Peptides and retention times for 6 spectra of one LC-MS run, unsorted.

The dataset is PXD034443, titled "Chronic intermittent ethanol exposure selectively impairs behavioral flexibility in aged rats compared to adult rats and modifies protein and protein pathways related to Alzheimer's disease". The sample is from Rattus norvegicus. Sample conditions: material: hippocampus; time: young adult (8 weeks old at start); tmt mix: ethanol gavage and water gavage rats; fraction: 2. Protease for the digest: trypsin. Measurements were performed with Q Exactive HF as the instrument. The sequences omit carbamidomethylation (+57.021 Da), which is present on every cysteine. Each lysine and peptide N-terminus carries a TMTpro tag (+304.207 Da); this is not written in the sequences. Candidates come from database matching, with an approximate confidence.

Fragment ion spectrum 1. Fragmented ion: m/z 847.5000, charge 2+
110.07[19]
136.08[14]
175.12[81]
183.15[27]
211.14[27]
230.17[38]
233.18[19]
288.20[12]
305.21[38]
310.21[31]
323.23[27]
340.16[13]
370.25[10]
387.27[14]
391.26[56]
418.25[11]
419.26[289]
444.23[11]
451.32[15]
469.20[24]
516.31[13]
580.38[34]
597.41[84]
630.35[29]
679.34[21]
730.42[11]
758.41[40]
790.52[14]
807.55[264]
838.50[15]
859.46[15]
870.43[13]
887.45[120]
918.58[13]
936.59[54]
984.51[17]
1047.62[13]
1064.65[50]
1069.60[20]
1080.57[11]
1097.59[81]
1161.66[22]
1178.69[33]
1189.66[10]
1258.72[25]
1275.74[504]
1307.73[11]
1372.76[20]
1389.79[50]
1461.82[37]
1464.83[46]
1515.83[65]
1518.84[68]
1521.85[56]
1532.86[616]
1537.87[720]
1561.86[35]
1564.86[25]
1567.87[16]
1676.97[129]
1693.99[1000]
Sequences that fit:
- NPNQEPIPIVLR (prob. 99%)
Assigned peaks:
175.12	y1
288.20	y2
305.21	cleaved tag
310.21	internal PIV
340.16	internal PNQ
370.25	y3-17
387.27	y3
391.26	a1
419.26	b1
469.20	internal PNQE
516.31	b2
580.38	y5-17
597.41	y5
630.35	b3
679.34	internal PNQEPI
730.42	a4
758.41	b4
790.52	y7-17
807.55	y7
838.50	precursor-18(2+)
859.46	a5
870.43	b5-17
887.45	b5
918.58	y8-18
936.59	y8
984.51	b6
1047.62	y9-17
1064.65	y9
1069.60	a7
1080.57	b7-17
1097.59	b7
1161.66	y10-17
1178.69	y10
1258.72	y11-17
1275.74	y11
1307.73	b9
1693.99	precursor
tR = 81.9 min

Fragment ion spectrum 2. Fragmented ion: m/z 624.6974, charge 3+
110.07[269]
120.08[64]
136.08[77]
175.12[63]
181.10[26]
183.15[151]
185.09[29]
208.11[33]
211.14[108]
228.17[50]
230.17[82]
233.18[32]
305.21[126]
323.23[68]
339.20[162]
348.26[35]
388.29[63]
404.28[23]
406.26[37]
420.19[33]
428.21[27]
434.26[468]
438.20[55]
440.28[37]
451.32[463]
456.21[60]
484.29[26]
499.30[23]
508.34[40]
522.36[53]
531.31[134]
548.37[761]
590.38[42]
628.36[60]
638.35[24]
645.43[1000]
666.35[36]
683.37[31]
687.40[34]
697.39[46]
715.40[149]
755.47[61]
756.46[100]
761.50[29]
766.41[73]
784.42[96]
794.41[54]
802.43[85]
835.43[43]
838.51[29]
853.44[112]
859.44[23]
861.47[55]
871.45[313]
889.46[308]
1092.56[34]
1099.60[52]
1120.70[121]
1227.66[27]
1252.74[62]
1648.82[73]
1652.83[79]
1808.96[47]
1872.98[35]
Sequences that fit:
- EPPSSSPLQPPK (prob. 99%)
Assigned peaks:
183.15	internal PL-28
185.09	internal PS
211.14	internal PL
305.21	cleaved tag
339.20	internal PLQ
406.26	a1
434.26	b1
451.32	y1
456.21	internal PPSSS
531.31	b2
548.37	y2
628.36	b3
645.43	y3
687.40	a4
697.39	b4-18
715.40	b4
755.47	y4-18
756.46	y4-17
784.42	b5-18
802.43	b5
861.47	a6
871.45	b6-18
889.46	b6
1099.60	b8
1227.66	b9
tR = 62.0 min

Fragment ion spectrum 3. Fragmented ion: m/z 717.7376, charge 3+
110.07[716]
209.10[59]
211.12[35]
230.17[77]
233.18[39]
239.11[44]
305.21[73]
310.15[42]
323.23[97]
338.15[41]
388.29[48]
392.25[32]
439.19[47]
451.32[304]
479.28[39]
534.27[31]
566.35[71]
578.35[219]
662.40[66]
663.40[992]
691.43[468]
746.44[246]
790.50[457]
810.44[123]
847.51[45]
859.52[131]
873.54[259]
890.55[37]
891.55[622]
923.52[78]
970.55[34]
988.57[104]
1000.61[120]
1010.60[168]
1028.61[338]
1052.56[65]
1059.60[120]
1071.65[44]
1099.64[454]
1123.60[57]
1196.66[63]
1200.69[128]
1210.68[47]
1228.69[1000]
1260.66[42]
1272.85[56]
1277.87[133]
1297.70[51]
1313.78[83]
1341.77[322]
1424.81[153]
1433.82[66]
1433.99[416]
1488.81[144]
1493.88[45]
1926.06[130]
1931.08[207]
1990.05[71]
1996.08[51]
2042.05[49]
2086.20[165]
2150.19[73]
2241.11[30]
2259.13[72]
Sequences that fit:
- SSVLVTHAELM(+15.99)PDK (prob. 99%)
Assigned peaks:
110.07	immonium H
209.10	internal HA
211.12	internal TH-28
239.11	internal TH
305.21	cleaved tag
310.15	internal THA
338.15	internal HAE
392.25	b1
439.19	internal THAE
451.32	y1
479.28	b2
566.35	y2
578.35	b3
663.40	y3
691.43	b4
746.44	y4-64
790.50	b5
810.44	y4
859.52	y5-64
873.54	b6-18
891.55	b6
923.52	y5
988.57	y6-64
1000.61	a7
1010.60	b7-18
1028.61	b7
1052.56	y6
1059.60	y7-64
1071.65	a8
1099.64	b8
1123.60	y7
1196.66	y8-64
1200.69	a9
1210.68	b9-18
1228.69	b9
1260.66	y8
1297.70	y9-64
1313.78	a10
1341.77	b10
1424.81	b11-64
1488.81	b11
tR = 62.4 min

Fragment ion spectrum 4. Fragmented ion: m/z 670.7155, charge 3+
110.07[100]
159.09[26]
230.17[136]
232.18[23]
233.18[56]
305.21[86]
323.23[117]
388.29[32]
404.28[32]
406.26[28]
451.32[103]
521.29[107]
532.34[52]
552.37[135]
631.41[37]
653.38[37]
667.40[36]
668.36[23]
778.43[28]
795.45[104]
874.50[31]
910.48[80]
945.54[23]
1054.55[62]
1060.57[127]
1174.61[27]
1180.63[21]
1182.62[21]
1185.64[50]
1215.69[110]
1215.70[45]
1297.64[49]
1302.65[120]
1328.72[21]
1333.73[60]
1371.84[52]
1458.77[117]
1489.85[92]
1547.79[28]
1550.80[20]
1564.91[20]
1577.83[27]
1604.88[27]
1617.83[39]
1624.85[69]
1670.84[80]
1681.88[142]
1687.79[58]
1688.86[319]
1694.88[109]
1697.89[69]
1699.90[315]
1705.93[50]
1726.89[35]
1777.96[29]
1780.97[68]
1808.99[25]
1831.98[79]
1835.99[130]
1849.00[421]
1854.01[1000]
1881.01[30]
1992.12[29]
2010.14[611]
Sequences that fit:
- TDFKDQDTK (prob. 99%)
Assigned peaks:
305.21	cleaved tag
406.26	b1
451.32	y1
521.29	b2
552.37	y2
667.40	y3
668.36	b3
778.43	y4-17
795.45	y4
910.48	y5
1215.69	b5
1458.77	b7
1489.85	y7
1604.88	y8
2010.14	precursor
tR = 47.2 min

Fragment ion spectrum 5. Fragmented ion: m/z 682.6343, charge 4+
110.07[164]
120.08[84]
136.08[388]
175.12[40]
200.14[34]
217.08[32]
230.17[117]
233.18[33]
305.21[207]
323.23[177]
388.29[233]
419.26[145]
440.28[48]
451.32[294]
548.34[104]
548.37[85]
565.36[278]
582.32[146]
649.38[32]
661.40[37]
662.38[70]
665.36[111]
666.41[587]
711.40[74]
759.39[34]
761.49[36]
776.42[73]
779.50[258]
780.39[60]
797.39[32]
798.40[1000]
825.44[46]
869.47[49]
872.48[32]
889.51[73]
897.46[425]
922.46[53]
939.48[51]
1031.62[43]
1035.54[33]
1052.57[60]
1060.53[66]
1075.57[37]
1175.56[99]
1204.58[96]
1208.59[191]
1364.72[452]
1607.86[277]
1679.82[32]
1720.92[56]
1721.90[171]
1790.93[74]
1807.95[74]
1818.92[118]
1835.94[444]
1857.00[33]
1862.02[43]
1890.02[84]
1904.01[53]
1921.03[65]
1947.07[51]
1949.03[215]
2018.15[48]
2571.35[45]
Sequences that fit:
- NYTDVYDKNNLLTNK (prob. 99%)
Assigned peaks:
136.08	immonium Y
217.08	internal TD
305.21	cleaved tag
419.26	b1
451.32	y1
548.34	y2-17
565.36	y2
582.32	b2
649.38	y3-17
661.40	internal KNN
662.38	internal DKN
665.36	b3-18
666.41	y3
711.40	internal YDK
761.49	y4-18
776.42	internal DKNN
779.50	y4
780.39	b4-18
798.40	b4
825.44	internal YDKN
869.47	a5
897.46	b5
1060.53	b6
1175.56	b7
1607.86	b8
1721.90	b9
1807.95	a10
1818.92	b10-17
1835.94	b10
1921.03	a11
1949.03	b11
tR = 74.8 min

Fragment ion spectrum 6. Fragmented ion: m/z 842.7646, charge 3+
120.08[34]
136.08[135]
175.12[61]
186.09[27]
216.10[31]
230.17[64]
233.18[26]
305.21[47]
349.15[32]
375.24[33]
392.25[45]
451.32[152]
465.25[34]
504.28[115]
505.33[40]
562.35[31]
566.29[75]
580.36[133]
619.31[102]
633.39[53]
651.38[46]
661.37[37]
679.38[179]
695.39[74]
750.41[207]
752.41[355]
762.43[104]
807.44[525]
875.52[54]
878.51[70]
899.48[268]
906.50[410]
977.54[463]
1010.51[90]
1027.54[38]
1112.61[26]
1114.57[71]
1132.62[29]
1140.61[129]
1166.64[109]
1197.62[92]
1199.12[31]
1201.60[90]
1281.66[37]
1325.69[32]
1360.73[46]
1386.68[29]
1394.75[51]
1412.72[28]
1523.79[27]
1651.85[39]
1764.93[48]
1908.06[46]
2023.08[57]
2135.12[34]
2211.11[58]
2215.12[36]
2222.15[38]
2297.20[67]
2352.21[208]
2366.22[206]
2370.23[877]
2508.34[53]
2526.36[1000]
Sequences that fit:
- CTIAGVAYGQSSQFGDEK (prob. 99%)
Assigned peaks:
120.08	immonium F
136.08	immonium Y
186.09	internal GQ
216.10	internal QS
305.21	cleaved tag
349.15	internal YGQ
451.32	y1
465.25	b1
562.35	y2-18
566.29	b2
580.36	y2
651.38	a3
661.37	b3-18
679.38	b3
695.39	y3
750.41	b4
752.41	y4
807.44	b5
878.51	a6
899.48	y5
906.50	b6
977.54	b7
1010.51	y6-17
1027.54	y6
1112.61	a8
1114.57	y7
1140.61	b8
1197.62	b9
1201.60	y8
1325.69	b10
1386.68	y10
1412.72	b11
Further peaks fit a co-eluting peptide: SIQEIQELDKDDESLR [z=3] - y1 175.12, y3 375.24, y4 504.28, b2 505.33, y5 619.31, b3 633.39, b4 762.43, b5 875.52, b7 1132.62, y7 1166.64, y8 1281.66, b9 1360.73, y9 1394.75, y10 1523.79, y11 1651.85, y12 1764.93, b11 1908.06, b12 2023.08, y15 2135.12
tR = 75.2 min